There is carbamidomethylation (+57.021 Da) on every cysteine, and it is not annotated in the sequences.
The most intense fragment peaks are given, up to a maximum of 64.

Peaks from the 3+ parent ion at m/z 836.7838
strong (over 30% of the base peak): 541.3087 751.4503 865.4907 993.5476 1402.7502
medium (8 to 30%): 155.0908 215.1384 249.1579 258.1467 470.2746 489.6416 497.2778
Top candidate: RALEAPLNQIANNSGVEGSVIVEK (toss-up, 60%)
Assignments: 258.1467: y2-H2O, 470.2746: b4, 497.2778: b9++, 541.3087: b5, 751.4503: b7, 865.4907: b8, 993.5476: b9

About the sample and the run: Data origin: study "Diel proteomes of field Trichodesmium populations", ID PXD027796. The sample: organism: Trichodesmium; material: colonies of mixed morphology; setting: open ocean surface, subtropical Atlantic; extract: SDS protein extract, tryptic digest. The protein sample was treated with trypsin for digestion. Tandem mass spectra were obtained on Q Exactive HF.